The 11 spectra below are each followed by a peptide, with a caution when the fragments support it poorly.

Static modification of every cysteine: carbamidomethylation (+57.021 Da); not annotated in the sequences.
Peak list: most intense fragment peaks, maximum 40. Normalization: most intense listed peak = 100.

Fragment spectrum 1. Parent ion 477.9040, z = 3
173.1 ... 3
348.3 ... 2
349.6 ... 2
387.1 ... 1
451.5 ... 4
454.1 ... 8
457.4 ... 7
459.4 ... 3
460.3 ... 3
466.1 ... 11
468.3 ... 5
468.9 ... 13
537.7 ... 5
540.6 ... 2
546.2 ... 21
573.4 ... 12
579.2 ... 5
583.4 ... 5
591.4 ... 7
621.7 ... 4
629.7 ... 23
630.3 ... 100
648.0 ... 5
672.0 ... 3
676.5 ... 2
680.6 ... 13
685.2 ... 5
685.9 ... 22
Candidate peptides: {"ATNANFDK[+8.0142]DVYR[+10.0083]": 0.99}
PTMs: a heavy SILAC label on K8 and a heavy SILAC label on R12; Chemical formula: C49[13C]12H92N12[15N]6O21; Explained intensity: 45%; Bond coverage: 5 of 11; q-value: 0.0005; Taxon: Staphylococcus aureus
Peak assignments: b2 (173.1), y2 (348.3), y8^2+ (537.7), y9^2+ (573.4), y10^2+ (630.3), y11^2+ (680.6)

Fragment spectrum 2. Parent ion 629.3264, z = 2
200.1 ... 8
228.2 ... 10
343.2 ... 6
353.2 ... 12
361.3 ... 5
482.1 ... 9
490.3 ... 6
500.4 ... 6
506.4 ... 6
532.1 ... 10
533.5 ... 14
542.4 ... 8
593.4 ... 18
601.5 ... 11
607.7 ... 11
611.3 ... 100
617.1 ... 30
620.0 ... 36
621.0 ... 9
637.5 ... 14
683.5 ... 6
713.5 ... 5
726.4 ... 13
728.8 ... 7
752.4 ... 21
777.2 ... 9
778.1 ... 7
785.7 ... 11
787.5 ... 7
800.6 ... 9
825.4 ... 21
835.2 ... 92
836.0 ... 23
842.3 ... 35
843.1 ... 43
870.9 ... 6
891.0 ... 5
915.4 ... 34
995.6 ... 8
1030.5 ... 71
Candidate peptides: {"FDAVVEDVVEK[+8.0142]": 0.55}
Peak assignments: y4 (482.1), b5 (532.1), p-H2O^2+ (620.0), y6 (726.4), y7 (825.4), y9 (995.6)

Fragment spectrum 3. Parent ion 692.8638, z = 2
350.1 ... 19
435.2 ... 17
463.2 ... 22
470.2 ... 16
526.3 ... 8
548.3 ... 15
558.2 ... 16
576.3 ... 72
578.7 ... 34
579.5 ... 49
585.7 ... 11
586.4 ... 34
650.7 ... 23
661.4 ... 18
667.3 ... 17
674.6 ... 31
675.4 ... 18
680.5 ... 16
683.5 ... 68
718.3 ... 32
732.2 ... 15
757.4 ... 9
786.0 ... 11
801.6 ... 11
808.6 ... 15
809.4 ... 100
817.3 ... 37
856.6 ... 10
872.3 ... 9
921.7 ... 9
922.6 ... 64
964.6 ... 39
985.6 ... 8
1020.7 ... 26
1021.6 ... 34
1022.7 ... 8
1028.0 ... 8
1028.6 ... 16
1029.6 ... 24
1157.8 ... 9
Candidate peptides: {"YADIIIPEGGSNK[+8.0142]": 0.98}
PTMs: a heavy SILAC label on K13; Chemical formula: C55[13C]6H97N13[15N]2O21; Explained intensity: 45%; Bond coverage: 5 of 12; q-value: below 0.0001; Taxon: Staphylococcus aureus
Peak assignments: b3 (350.1), a4 (435.2), b4 (463.2), y5 (470.2), a5 (548.3), b5-H2O (558.2), b5 (576.3), a6 (661.4), p-H2O^2+ (683.5), y8 (809.4), y9 (922.6), b10 (1029.6)

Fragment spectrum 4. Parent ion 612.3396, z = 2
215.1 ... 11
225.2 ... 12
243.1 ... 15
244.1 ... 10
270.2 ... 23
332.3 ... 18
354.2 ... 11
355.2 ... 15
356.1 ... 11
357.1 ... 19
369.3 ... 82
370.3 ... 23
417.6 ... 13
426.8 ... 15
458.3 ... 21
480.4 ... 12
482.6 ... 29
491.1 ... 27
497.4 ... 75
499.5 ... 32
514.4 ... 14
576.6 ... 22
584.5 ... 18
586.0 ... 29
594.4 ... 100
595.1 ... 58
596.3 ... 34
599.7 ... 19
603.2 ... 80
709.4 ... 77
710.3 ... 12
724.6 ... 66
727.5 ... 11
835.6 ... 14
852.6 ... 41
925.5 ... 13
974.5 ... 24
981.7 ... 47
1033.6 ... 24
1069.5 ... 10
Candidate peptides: {"EIEQNIQTLK[+8.0142]": 0.99}
PTMs: a heavy SILAC label on K10; Chemical formula: C46[13C]6H90N12[15N]2O19; Explained intensity: 54%; Bond coverage: 5 of 9; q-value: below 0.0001; Taxon: Staphylococcus aureus
Peak assignments: a2 (215.1), b2-H2O (225.2), b2 (243.1), b3-H2O (354.2), y3 (369.3), y3 isotope (370.3), y7^2+ (426.8), y4-NH3 (480.4), y4 (497.4), b5-H2O (596.3), p-H2O^2+ (603.2), b6-H2O (709.4), b6-H2O isotope (710.3), y6 (724.6), b6 (727.5), y7-NH3 (835.6), y7 (852.6), y8 (981.7)

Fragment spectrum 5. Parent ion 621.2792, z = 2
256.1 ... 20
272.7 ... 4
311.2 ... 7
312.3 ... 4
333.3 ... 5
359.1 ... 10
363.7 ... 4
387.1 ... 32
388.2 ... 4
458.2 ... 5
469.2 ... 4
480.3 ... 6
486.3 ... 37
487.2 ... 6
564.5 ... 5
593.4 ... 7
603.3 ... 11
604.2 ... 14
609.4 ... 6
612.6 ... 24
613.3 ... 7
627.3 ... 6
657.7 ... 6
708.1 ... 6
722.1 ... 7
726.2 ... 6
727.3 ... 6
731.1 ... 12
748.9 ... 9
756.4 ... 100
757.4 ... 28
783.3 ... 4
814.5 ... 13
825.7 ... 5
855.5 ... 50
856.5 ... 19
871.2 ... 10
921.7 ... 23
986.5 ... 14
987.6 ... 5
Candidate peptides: {"[+26.0157]-NDMVEFFGEK": 0.85}
PTMs: an acetaldehyde adduct on the N-terminus; Explained intensity: 69%; Bond coverage: 6 of 9; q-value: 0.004; Taxon: Staphylococcus aureus
Peak assignments: b2 (256.1), y3 (333.3), a3 (359.1), b3 (387.1), b3 isotope (388.2), a4 (458.2), b4-NH3 (469.2), y4 (480.3), b4 (486.3), b4 isotope (487.2), y5-H2O (609.4), p-H2O^2+ (612.6), y5 (627.3), y6 (756.4), y6 isotope (757.4), y7 (855.5), y7 isotope (856.5), y8 (986.5), y8 isotope (987.6)

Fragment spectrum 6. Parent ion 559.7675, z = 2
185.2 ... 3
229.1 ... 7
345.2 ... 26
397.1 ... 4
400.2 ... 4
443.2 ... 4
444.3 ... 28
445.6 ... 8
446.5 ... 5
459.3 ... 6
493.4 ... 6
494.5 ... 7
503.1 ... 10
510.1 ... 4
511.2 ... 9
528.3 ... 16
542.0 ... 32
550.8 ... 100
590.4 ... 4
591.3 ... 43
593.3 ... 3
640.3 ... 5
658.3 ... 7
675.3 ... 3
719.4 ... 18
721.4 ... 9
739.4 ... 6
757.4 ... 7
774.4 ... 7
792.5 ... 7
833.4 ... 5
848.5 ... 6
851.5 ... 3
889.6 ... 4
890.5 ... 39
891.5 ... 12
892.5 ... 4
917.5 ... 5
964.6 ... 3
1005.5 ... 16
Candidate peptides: {"IDGNQFVCR[+10.0083]": 0.99}
PTMs: a heavy SILAC label on R9; Chemical formula: C40[13C]6H73N11[15N]4O15S; Explained intensity: 74%; Bond coverage: 8 of 8; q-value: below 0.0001; Taxon: Staphylococcus aureus
Peak assignments: y1 (185.2), b2 (229.1), y2 (345.2), b4 (400.2), y3 (444.3), y8^2+ (503.1), b5-NH3 (511.2), b5 (528.3), p-H2O^2+ (550.8), y4 (591.3), b6-NH3 (658.3), b6 (675.3), y5 (719.4), b7-NH3 (757.4), b7 (774.4), y6 (833.4), y7 (890.5), y7 isotope (891.5), b8-NH3 (917.5), y8 (1005.5)

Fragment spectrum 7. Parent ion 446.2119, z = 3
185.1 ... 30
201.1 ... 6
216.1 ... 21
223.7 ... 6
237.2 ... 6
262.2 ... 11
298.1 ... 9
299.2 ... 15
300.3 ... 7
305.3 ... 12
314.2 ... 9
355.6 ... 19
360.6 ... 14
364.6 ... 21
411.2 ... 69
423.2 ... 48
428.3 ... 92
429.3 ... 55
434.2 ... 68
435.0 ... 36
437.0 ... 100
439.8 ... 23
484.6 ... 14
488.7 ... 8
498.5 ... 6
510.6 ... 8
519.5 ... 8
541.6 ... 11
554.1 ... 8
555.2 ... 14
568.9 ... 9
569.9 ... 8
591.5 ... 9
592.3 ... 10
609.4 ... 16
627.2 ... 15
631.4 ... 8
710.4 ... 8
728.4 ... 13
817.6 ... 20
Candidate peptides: {"MR[+10.0083]EAETYFNR[+10.0083]": 0.99}
PTMs: a heavy SILAC label on R2 and a heavy SILAC label on R10; Chemical formula: C44[13C]12H85N9[15N]8O18S; Explained intensity: 40%; Bond coverage: 6 of 9; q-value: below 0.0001; Taxon: Staphylococcus aureus
Peak assignments: y1 (185.1), y3^2+ (223.7), b2 (298.1), y2 (299.2), y4^2+ or b5-H2O^2+ (305.3), b5^2+ (314.2), y5^2+ or b6-H2O^2+ (355.6), b6^2+ (364.6), y6-H2O^2+ (411.2), y3-H2O (428.3), y4-NH3 (592.3), y4 (609.4), b5 (627.2), y5 (710.4), b6 (728.4)

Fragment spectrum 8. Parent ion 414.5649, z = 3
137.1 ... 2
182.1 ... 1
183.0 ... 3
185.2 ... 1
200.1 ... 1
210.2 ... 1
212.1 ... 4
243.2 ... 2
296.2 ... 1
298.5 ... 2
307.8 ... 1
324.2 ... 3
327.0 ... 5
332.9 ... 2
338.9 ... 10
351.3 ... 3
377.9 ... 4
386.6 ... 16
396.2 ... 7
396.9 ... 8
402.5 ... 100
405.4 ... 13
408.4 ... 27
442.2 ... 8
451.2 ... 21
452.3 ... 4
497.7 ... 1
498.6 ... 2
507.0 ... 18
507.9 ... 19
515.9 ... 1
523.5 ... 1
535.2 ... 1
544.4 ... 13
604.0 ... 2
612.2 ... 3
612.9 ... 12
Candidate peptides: {"QVIEASHK[+8.0142]EGK[+8.0142]": 0.99}
PTMs: a heavy SILAC label on K8 and a heavy SILAC label on K11; Chemical formula: C40[13C]12H88N12[15N]4O18; Explained intensity: 30%; Bond coverage: 5 of 10; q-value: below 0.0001
Peak assignments: y2 (212.1), y6^2+ (351.3), y7-H2O^2+ (377.9), y7^2+ (386.6), y8^2+ or b8^2+ (451.2), b9-H2O^2+ (507.0), y9^2+ (507.9), b10^2+ (544.4)

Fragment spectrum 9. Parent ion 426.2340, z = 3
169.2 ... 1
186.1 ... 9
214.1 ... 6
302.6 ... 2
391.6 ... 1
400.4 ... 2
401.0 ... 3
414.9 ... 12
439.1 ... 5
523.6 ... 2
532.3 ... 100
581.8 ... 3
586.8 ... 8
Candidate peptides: {"NVWASDIEAK[+8.0142]K[+8.0142]": 0.85}
PTMs: a heavy SILAC label on K10 and a heavy SILAC label on K11; Chemical formula: C44[13C]12H89N11[15N]4O18; Explained intensity: 80%; Bond coverage: 3 of 10; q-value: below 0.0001; Taxon: Staphylococcus aureus
Peak assignments: a2 (186.1), b2 (214.1), y8^2+ (439.1), y9^2+ (532.3), y10^2+ (581.8)

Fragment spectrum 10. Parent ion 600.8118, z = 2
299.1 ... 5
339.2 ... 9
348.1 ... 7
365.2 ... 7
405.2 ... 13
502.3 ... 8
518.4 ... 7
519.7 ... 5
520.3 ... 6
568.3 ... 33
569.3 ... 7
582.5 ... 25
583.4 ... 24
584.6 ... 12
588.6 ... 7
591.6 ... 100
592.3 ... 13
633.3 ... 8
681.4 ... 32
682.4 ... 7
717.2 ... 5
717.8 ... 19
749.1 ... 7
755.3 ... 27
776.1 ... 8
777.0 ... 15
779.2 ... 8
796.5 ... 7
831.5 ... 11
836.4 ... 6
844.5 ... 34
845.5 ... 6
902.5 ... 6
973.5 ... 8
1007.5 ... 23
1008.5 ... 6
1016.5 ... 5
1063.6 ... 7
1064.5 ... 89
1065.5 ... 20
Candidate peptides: {"K[+8.0142]GYYLYGYR[+10.0083]": 0.99}
PTMs: a heavy SILAC label on K1 and a heavy SILAC label on R9; Chemical formula: C46[13C]12H79N7[15N]6O14; Explained intensity: 65%; Bond coverage: 8 of 8; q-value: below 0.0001; Taxon: Staphylococcus aureus
Peak assignments: b3-H2O (339.2), y2 (348.1), y3 (405.2), b4-H2O (502.3), b4 (520.3), y4 (568.3), y4 isotope (569.3), p-H2O^2+ (591.6), b5 (633.3), y5 (681.4), y5 isotope (682.4), b6 (796.5), b7-NH3 (836.4), y6 (844.5), y6 isotope (845.5), y7 (1007.5), y7 isotope (1008.5), b8 (1016.5), y8 (1064.5), y8 isotope (1065.5)

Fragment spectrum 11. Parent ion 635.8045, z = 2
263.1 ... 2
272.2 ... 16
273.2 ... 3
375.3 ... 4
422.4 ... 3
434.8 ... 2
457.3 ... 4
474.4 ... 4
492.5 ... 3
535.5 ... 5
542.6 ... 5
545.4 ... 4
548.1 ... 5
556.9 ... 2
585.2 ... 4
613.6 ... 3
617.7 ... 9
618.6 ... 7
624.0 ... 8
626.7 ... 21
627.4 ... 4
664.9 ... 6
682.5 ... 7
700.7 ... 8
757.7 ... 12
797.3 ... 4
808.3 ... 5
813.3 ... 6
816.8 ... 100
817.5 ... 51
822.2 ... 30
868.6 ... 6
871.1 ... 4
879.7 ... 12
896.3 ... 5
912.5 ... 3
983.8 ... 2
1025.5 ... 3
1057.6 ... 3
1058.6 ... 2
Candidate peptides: {"TGEDGEHAVLSR": 0.99}
PTMs: none; Chemical formula: C51H83N17O21; Explained intensity: 15%; Bond coverage: 6 of 11; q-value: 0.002; Taxon: Staphylococcus aureus; Cleavage: one end was not made by the enzyme
Peak assignments: y8^2+ (434.8), y4-NH3 (457.3), y4 (474.4), y5 (545.4), y10^2+ (556.9), p-H2O^2+ (626.7), y6 (682.5), b8 (797.3), y8 (868.6), b9 (896.3)

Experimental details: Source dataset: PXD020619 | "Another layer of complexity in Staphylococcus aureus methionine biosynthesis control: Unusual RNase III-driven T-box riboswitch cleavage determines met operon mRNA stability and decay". Taxonomy: Staphylococcus aureus subsp. aureus str. Newman. The digestion used trypsin. Fragments were measured at unit resolution, so match them within 0.5 m/z.